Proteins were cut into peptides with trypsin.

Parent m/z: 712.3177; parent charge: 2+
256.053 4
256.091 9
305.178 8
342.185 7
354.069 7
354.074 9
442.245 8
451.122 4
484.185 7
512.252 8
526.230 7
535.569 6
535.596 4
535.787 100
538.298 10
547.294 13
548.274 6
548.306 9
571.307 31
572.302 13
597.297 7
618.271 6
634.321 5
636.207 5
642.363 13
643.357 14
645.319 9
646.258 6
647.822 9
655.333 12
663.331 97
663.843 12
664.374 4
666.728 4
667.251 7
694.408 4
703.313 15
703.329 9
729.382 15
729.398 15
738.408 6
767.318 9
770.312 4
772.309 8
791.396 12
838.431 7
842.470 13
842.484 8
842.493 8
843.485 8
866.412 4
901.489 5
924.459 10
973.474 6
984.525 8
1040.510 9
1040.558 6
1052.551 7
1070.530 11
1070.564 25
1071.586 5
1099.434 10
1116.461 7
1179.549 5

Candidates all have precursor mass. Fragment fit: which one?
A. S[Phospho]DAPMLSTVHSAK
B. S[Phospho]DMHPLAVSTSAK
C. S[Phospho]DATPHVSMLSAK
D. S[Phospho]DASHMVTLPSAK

A, sequence S[Phospho]DAPMLSTVHSAK. Count the b and y ions that match: 10 for A, 2 for B, 5 for C and 5 for D.

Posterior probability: 99%
Fragment ions: 256.091 -> b3-H3PO4; 305.178 -> y3; 342.185 -> internal-PML; 354.069 -> b3; 442.245 -> y4; 451.122 -> b4; 484.185 -> b5-H3PO4; 535.787 -> y10²⁺; 571.307 -> y11²⁺; 642.363 -> y6; 663.331 -> precursor-H3PO4²⁺; 703.313 -> precursor-H2O²⁺; 729.382 -> y7; 842.470 -> y8; 1052.551 -> y10-H2O; 1070.564 -> y10; 1179.549 -> b12-H3PO4